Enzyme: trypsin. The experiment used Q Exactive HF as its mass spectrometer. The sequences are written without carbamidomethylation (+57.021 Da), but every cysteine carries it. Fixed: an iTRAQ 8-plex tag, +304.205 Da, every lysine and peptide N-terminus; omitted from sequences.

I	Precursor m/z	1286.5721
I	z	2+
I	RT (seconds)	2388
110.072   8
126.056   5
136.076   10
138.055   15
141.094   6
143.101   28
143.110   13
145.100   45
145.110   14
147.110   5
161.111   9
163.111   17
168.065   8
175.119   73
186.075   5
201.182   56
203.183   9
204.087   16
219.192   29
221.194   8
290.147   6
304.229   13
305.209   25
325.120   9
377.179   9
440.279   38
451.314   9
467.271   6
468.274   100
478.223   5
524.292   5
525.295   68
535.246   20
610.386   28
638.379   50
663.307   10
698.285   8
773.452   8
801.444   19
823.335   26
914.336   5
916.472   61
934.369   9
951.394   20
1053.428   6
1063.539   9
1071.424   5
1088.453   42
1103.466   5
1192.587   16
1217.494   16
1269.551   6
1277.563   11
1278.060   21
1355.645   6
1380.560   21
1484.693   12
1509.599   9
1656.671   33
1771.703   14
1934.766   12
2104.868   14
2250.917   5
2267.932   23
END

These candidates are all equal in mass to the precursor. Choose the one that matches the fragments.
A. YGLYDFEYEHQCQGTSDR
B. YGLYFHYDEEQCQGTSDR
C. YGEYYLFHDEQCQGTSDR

A; YGLYDFEYEHQCQGTSDR. Matched b and y ions: 25 for A, 15 for B and 11 for C.

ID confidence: confident
Marked peaks:
b1 468.274
y1 175.119
b2 525.295
b5 916.472
b3 638.379
y9 1088.453
a1 440.279
y13 1656.671
a3 610.386
y7 823.335
y11 1380.560
p-NH3++ 1278.060
y5 535.246
y8 951.394
b4 801.444
b7 1192.587
y10 1217.494
y14 1771.703
y17 2104.868
y15 1934.766
b9 1484.693
p-H2O++ 1277.563
y6 663.307
Imm-Y 136.076
b6 1063.539
y12 1509.599
y8-NH3 934.369
y3 377.179
a4 773.452
Imm-H 110.072
b8 1355.645
y2 290.147
y4 478.223
y9-NH3 1071.424